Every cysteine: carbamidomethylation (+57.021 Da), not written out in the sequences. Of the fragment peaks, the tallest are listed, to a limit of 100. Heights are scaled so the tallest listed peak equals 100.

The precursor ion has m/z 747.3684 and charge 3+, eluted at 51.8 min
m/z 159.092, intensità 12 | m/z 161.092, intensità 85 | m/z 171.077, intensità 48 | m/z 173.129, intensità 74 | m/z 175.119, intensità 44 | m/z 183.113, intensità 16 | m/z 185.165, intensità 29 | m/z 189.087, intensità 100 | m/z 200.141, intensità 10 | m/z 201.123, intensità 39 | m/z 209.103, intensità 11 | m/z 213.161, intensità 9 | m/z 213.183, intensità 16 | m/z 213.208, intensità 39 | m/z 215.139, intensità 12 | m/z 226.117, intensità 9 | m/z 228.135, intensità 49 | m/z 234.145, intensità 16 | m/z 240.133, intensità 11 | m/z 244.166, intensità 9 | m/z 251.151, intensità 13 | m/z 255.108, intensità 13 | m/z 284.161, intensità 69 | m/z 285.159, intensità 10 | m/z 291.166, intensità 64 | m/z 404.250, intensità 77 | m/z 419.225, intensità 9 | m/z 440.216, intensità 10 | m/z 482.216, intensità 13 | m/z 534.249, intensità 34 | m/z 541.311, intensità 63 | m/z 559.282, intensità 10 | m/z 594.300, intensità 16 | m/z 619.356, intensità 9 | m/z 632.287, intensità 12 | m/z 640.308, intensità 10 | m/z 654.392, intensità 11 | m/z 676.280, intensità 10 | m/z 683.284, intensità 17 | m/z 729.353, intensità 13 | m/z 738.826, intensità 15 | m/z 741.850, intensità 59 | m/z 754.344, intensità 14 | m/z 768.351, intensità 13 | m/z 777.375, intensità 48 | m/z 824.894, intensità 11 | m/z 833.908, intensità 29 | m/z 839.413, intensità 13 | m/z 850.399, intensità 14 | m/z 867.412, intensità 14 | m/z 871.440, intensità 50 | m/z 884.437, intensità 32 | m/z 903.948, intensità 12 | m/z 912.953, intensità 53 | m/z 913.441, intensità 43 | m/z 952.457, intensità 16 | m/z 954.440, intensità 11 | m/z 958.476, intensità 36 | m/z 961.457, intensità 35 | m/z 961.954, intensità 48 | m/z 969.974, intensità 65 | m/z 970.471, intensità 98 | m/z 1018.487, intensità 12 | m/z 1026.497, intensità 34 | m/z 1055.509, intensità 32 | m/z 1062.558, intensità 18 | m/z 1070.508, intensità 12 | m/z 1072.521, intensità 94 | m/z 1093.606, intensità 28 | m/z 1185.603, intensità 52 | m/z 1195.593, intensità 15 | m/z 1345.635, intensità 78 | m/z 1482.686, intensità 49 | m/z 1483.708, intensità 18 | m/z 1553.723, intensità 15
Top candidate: TSLNGTLAHCINSGCLHLGSK [secure]
Molecular formula: C92H154N30O31S2; Calculated monoisotopic mass: 2239.0838 Da; Precursor mass error: -0.2 ppm; Share of listed intensity explained: 73%; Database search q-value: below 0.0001; From protein: Arginine kinase (DPMN_045310, A0A9D4I1A3); Location: 449-469; Protein's organism: Dreissena polymorpha; Precursor neutral mass: 2239.083 Da
Ions assigned:
y2 234.15
y3 291.17
y4 404.25
y5 541.31
y6 654.39
y8 871.44
y9 958.48
y10 1072.52
y11 1185.60
y12 1345.64
y13 1482.69
y13 2+ 741.85
y14 1553.72
y14 2+ 777.38
y15 2+ 833.91
y16 2+ 884.44
y17 2+ 912.95
y18 2+ 969.97
y19 2+ 1026.50
b2 189.09
b16 2+ 850.40
y17-H2O 2+ 903.95
y18-NH3 2+ 961.46
b2-H2O 171.08
b3-H2O 284.16
a2 161.09
SL-CO internal 173.13
SL-H2O internal 183.11
LN-CO internal 200.14
SL internal 201.12
AH internal 209.10
TL internal 215.14
LN internal 228.14
LH internal 251.15
LAHC internal 482.22
y18-NH3 2+ 13C 961.95
y18 2+ 13C 970.47

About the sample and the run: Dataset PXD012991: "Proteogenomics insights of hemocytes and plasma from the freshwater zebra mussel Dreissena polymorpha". The specimen is from Dreissena polymorpha. Digestion of the proteins employed trypsin. The instrument was Q Exactive.